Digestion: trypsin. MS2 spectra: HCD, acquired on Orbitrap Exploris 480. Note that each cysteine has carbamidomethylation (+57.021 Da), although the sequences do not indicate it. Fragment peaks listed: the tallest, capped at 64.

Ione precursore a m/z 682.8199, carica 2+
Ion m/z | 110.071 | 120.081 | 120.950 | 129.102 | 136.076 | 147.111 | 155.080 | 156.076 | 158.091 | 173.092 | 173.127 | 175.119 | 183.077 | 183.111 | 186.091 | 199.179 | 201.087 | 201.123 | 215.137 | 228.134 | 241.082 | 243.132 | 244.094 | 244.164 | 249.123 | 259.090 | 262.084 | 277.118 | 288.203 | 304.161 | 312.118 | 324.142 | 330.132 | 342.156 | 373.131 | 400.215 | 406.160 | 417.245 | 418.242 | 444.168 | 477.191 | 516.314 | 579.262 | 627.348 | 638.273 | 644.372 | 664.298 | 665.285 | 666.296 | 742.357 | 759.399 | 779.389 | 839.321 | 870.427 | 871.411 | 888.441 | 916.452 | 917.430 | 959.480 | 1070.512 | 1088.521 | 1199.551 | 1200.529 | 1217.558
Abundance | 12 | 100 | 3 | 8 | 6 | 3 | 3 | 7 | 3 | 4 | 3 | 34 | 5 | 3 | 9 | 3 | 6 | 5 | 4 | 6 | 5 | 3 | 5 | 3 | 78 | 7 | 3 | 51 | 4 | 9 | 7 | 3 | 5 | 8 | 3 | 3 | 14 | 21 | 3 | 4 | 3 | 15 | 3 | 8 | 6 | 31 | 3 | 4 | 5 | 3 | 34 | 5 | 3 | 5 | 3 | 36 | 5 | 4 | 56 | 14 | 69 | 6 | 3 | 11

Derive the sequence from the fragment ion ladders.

A precursor at m/z 682.8199 with charge 2+ means a neutral mass of 1363.625 Da.

y series, C-terminal residue first, counted from water plus a proton (19.018):
y1 175.119: +156.101 = R
y2 304.161: +129.042 = E
y3 417.245: +113.084 = L/I
y4 516.314: +99.069 = V
y5 644.372: +128.058 = Q
y6 759.399: +115.027 = D
y7 888.441: +129.042 = E
y8 959.480: +71.039 = A
y9 1088.521: +129.041 = E
y10 1217.558: +129.037 = E
MH+ exceeds the last y ion by 147.07, corresponding to F

b-ion series, N-terminus onward, starting at 1.007 (a proton):
b2 277.118: +276.111 = possibly E + F (order not shown)
b3 406.160: +129.042 = E

With a calculated mass of 1363.626 Da, FEEAEDQVLER is the matched peptide. These steps cannot tell L from I.

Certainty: very strong
Peak identities: imm. F 120.081, y1-NH3 158.091, internal-EA-CO 173.092, y1 175.119, internal-EA-H2O 183.077, internal-EA 201.087, internal-LE-CO 215.137, internal-QV 228.134, internal-EE-H2O 241.082, internal-LE 243.132, internal-DQ 244.094, a2 249.123, internal-EE 259.090, b2 277.118, y2 304.161, y3-NH3 400.215, b3 406.160, y3 417.245, y4 516.314, y5-NH3 627.348, y5 644.372, y6 759.399, y7-H2O 870.427, y7-NH3 871.411, y7 888.441, y8 959.480, y9-H2O 1070.512, y9 1088.521, y10-H2O 1199.551, y10-NH3 1200.529, y10 1217.558